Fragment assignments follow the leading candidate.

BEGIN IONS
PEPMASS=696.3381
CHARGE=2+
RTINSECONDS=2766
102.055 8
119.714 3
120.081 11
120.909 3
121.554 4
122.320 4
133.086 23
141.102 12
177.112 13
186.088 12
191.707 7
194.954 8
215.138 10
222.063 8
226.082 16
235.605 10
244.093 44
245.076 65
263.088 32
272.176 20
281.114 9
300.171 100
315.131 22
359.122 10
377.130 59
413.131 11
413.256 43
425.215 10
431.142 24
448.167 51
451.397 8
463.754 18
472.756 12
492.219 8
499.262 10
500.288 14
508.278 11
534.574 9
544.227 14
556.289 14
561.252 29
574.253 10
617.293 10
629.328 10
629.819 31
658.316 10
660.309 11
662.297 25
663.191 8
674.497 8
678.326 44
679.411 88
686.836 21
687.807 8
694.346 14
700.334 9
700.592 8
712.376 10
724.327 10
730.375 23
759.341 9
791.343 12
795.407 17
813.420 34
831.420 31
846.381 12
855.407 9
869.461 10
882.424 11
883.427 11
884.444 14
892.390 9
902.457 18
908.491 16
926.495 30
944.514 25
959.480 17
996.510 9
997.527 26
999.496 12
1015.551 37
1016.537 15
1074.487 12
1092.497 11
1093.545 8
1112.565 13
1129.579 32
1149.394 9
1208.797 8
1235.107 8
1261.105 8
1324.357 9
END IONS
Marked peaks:
263.088 → y2 +ED
377.130 → y3 +N
448.167 → y4 +A
561.252 → y5 +L
662.297 → y6 +T
791.343 → y7 +E
892.390 → y8 +T
1092.497 → y10 +LS
300.171 → b2 +IW
413.256 → b3 +L
500.288 → b4 +S
730.375 → b6 +TE
831.420 → b7 +T
944.514 → b8 +L
1015.551 → b9 +A
1129.579 → b10 +N
245.076 → y2-H2O
359.122 → y3-H2O
431.142 → y4-NH3
544.227 → y5-NH3
1074.487 → y10-H2O
712.376 → b6-H2O
813.420 → b7-H2O
926.495 → b8-H2O
997.527 → b9-H2O
1112.565 → b10-NH3
272.176 → a2
186.088 → AN internal
215.138 → TL internal
226.082 → NE-H2O internal
244.093 → NE internal
315.131 → ANE internal
102.055 → imm(E)
Assignment: IWLSTETLANED - 99%
Mods: none
Theoretical neutral mass: 1390.6616 Da
Precursor mass error: +0.0 ppm
Precursor neutral mass: 1390.662 Da

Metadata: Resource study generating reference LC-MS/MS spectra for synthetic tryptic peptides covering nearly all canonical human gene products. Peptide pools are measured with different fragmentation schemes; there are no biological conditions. Recorded for this sample: run type: standard. Peptide fragmentation: HCD. Source: synthetic peptides.